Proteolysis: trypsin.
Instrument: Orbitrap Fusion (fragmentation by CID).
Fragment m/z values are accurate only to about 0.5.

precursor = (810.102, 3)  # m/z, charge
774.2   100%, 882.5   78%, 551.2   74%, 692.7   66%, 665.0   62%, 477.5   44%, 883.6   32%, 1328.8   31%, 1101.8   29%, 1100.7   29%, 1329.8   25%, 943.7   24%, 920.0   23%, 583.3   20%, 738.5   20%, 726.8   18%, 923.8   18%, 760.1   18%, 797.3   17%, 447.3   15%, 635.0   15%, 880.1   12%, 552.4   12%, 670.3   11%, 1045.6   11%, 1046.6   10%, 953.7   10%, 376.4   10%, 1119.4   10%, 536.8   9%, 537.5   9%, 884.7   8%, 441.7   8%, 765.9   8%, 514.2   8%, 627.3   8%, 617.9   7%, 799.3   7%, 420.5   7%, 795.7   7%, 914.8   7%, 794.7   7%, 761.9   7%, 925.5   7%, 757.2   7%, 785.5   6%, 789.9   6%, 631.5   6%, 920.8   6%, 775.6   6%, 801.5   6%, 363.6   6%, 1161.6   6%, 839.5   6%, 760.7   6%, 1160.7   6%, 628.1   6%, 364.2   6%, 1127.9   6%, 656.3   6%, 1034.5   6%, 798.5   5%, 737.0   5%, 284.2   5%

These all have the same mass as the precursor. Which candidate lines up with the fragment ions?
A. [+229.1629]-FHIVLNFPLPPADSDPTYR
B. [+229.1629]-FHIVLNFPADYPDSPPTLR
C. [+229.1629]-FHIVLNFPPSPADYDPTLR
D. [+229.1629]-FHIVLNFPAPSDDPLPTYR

Answer: B

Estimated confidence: near certain, 99%
Fragment assignments:
mz,ion
774.2,b11 2+
882.5,y8
551.2,b7 2+
692.7,b10 2+
665.0,y12 2+
477.5,b6 2+
883.6,y8 isotope
1328.8,y12
1100.7,b7
1329.8,y12 isotope
583.3,y5
738.5,y13 2+
923.8,b14 2+
635.0,b9 2+
880.1,b13 2+
670.3,y6
1045.6,y9
953.7,b6
441.7,y8 2+
514.2,b2
627.3,b3
420.5,b5 2+
795.7,y14 2+
785.5,y7
839.5,b5
1160.7,y10
1127.9,b18 2+